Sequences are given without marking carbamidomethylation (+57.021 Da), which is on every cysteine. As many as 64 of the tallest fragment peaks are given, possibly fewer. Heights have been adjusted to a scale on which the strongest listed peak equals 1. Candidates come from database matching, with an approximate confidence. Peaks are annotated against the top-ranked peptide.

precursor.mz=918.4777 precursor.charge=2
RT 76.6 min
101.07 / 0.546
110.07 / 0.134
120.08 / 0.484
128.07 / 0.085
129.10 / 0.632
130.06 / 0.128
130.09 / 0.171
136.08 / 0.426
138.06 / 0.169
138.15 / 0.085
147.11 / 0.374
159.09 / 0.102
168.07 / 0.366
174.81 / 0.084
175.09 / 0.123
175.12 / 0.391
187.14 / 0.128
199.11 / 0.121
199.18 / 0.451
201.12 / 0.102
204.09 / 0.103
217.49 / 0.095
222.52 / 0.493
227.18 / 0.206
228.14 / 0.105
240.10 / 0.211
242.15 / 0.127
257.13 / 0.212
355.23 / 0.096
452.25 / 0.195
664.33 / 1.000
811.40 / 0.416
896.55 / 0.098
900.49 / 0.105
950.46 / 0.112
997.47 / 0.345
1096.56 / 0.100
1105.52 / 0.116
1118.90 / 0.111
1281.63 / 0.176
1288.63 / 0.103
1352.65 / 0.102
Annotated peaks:
- 147.11: y1 +K
- 452.25: y4 +SAF
- 664.33: y6 +PD
- 811.40: y7 +F
- 997.47: y8 +W
- 1096.56: y9 +V
- 1281.63: y11 +GQ
- 1352.65: y12 +A
- 227.18: b2 +II
- 355.23: b3 +Q
- 129.10: y1-H2O
- 130.09: y1-NH3
- 199.18: a2
- 228.14: int(QV)
- 242.15: int(IQ)
- 257.13: int(QQ)
- 101.07: imm. Q
- 120.08: imm. F
- 159.09: imm. W
Best hit: IIQQAGQVWFPDSAFK as its M+1 isotope - highly likely
Mods: none
Formula: C87H127N21O23
Calculated mass: 1833.9414 Da
Cleavages seen: 10 of 15
Protein: Acetyl-CoA carboxylase 1 (ACACA, Q13085)
Protein's organism: Homo sapiens
Precursor neutral mass: 1834.941 Da (M+1 peak)

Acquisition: The sample analysed here came from Homo sapiens. Experimental condition: material: liver tissue; method: LC-MS/MS, Q Exactive HF. The peptides come from proteins digested with trypsin. Fragmentation: HCD.